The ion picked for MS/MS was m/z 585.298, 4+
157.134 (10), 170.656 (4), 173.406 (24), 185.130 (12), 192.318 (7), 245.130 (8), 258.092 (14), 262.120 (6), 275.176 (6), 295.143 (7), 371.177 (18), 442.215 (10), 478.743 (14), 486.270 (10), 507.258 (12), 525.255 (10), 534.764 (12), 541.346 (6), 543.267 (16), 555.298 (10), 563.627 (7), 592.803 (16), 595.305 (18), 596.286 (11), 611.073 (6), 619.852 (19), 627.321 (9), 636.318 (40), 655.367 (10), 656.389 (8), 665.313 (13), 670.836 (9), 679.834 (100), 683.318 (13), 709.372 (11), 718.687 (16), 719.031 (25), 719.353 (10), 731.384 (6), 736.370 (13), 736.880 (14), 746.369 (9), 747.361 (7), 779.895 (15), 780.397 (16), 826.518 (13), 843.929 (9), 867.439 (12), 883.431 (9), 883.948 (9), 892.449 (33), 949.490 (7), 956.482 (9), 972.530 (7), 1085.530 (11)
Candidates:
#1 IAPC(cam)LPGASLSSVEGDEHKGSVK (99%)
Elemental formula: C99H164N28O35S; Calculated monoisotopic mass: 2337.1635 Da; Share of listed intensity explained: 63%; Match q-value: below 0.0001; Stretches of unproven order: I1-A2, P3-C4, G15-K23
Interpreted peaks:
  157.134 a(2)
  185.130 b(2)
  258.092 internal-PC(cam)
  371.177 internal-PC(cam)L
  442.215 b(4)
  478.743 y(9)(2+)
  525.255 internal-PC(cam)LPG
  543.267 y(10)(2+)
  555.298 b(5)
  592.803 y(11)(2+)
  595.305 y(18)(3+)
  596.286 internal-PC(cam)LPGA
  627.321 y(12)-18(2+)
  636.318 y(12)(2+)
  670.836 y(13)-18(2+)
  679.834 y(13)(2+)
  709.372 b(7)
  718.687 y(21)(3+)
  736.370 y(14)(2+)
  779.895 y(15)(2+)
  780.397 y(15)(2+)+i
  843.929 y(17)(2+)
  867.439 b(9)
  883.431 y(18)-18(2+)
  883.948 y(18)-17(2+)
  892.449 y(18)(2+)
  956.482 y(9)
  1085.530 y(10)

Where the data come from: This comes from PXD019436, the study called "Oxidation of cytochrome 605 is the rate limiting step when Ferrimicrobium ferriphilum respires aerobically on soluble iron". Derived from Ferrimicrobium acidiphilum DSM 19497. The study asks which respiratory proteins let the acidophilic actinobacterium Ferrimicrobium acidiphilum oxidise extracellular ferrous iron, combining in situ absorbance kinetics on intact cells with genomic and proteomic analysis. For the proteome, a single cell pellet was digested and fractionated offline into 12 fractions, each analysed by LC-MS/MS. Proteolytic enzyme: trypsin. Fragmentation: HCD; instrument: Orbitrap Fusion.